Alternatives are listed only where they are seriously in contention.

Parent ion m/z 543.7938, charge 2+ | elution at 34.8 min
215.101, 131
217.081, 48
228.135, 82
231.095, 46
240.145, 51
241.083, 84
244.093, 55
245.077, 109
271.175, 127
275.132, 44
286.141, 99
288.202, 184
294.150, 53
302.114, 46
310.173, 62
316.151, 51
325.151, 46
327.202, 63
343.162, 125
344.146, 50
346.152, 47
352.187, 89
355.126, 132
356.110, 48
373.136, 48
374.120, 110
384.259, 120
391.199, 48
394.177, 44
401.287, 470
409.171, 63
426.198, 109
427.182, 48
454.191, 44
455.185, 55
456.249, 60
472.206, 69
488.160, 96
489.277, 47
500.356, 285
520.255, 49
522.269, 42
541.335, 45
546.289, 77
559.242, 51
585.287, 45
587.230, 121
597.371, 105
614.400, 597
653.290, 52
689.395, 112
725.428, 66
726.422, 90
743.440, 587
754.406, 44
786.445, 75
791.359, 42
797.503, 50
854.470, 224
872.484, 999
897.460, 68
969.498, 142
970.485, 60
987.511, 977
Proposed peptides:
1. VDEENVLIR (near certain, 99%)
Modifications: none | Elemental formula: C46H79N13O17 | Theoretical neutral mass: 1085.5717 Da | Matched intensity: 75% | Bonds covered: 7 of 8 | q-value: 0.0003 | Order taken from the database: I8-R9
Explained peaks: 872.484: y7, 987.511: y8, 614.400: y5, 743.440: y6, 401.287: y3, 500.356: y4, 854.470: y7-H2O, 288.202: y2, 969.498: y8-H2O, 355.126: internal-EEN-H2O, 215.101: b2, 271.175: y2-NH3, 343.162: internal-ENV, 587.230: b5, 384.259: y3-NH3, 374.120: internal-DEE, 245.077: internal-DE, 597.371: y5-NH3, 488.160: internal-DEEN, 472.206: internal-EENV, 725.428: y6-H2O, 327.202: internal-NVL, 970.485: y8-NH3, 244.093: internal-EN, 316.151: a3, 344.146: b3, 356.110: internal-DEE-H2O, 373.136: internal-EEN, 217.081: internal-DE-CO, 325.151: internal-ENV-H2O

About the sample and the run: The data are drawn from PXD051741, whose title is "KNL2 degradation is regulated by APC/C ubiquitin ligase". Species of origin: Arabidopsis thaliana. Conditions of this sample: extract: IgG bead affinity purification, in-gel tryptic digest. Protein digestion was performed with trypsin. Instrument | maXis.